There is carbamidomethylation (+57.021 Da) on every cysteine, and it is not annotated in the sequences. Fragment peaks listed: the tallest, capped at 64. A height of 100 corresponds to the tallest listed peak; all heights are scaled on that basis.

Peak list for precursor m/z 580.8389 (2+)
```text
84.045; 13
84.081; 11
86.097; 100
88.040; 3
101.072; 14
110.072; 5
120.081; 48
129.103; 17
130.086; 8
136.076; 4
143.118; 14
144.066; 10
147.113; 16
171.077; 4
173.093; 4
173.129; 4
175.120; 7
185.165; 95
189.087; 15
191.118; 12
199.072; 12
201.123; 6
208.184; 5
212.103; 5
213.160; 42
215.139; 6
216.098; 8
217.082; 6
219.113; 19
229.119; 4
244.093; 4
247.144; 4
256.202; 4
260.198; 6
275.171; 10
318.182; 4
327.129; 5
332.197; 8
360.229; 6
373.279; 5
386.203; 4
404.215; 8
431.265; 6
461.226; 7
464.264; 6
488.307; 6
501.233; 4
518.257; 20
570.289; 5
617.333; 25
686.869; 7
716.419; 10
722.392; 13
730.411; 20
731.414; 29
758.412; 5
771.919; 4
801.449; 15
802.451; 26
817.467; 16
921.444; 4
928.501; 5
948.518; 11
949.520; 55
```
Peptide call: LVFALVNEGAK
Match confidence: near certain
Chemical formula: C54H89N13O15
Theoretical neutral mass: 1159.6601 Da
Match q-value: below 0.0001
Measured neutral mass: 1159.663 Da
Annotation: 147.113 y(1) | 275.171 y(3) | 404.215 y(4) | 518.257 y(5) | 730.411 y(7) | 801.449 y(8) | 948.518 y(9) | 213.160 b(2) | 360.229 b(3) | 431.265 b(4) | 129.103 y(1)-18 | 130.086 y(1)-17 | 201.123 y(2)-17 | 386.203 y(4)-18 | 501.233 y(5)-17 | 185.165 a(2) | 191.118 internal FA-28 | 216.098 internal NE-28 | 219.113 internal FA | 244.093 internal NE | 247.144 internal VF | 318.182 internal VFA | 332.197 internal FAL | 84.045 E-18 immonium | 84.081 K-17 immonium | 86.097 L/I immonium | 120.081 F immonium

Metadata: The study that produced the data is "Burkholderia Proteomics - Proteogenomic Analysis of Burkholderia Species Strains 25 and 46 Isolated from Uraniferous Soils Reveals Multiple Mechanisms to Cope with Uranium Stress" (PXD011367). Sample origin: Burkholderia sp. H5.7(2011). Experimental condition: strain: SRS-46; genome: SAMN08567954; material: cells; treatment: untreated (no uranium); dose: 0 µM uranium; time: 1 day; medium: 4 M medium with 0.04% yeast extract. Protease for the digest: trypsin. The peptides were measured on Q Exactive.